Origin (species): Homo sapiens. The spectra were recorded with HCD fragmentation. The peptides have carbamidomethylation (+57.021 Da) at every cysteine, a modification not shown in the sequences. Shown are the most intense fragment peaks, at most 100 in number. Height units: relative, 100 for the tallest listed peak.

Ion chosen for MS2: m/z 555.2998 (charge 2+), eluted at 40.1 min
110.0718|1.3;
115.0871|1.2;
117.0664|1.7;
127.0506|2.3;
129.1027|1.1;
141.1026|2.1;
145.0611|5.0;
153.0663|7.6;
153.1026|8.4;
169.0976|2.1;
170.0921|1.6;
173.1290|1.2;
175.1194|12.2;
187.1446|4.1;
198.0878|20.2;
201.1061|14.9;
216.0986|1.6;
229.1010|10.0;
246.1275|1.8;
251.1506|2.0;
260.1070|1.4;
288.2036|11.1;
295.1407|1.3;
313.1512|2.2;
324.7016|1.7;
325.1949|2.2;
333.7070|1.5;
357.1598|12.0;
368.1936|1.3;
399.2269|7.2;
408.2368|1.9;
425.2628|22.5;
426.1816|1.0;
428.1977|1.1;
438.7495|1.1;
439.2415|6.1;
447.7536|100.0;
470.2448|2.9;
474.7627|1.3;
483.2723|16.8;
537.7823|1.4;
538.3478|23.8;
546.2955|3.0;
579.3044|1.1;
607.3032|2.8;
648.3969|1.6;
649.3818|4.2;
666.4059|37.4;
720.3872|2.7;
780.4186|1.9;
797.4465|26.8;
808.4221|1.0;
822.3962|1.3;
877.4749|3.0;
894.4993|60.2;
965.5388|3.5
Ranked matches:
1. GSAPMQLHLR | 99%
Modified residues: none; Formula: C47H80N16O13S; Calculated mass: 1108.5811 Da; Cleavages seen: 8 of 9; Protein match: Apolipoprotein M (APOM, O95445); Position in protein: 76-85; Precursor neutral mass: 1108.585 Da
Matched peaks:
ion	m/z
imm H	110.07
a2	117.07
b2-H2O	127.05
int. AP-CO	141.10
b2	145.06
int. AP	169.10
y1	175.12
b3-H2O	198.09
int. PM-CO	201.11
b3	216.10
int. PM	229.10
int. LH	251.15
int. MQ	260.11
y2	288.20
b4-H2O	295.14
b4	313.15
y5-NH3 2+	325.19
y5 2+	333.71
int. PMQ	357.16
y6 2+	399.23
y3-NH3	408.24
y3	425.26
b5-H2O	426.18
int. APMQ	428.20
y7-NH3 2+	439.24
y7 2+	447.75
int. PMQL	470.24
y8-NH3 2+	474.76
y8 2+	483.27
y4	538.35
prec-H2O 2+	546.30
int. PMQLH	607.30
y5-NH3	649.38
y5	666.41
int. PMQLHL	720.39
y6-NH3	780.42
y6	797.45
b8	822.40
y7-NH3	877.47
y7	894.50
y8	965.54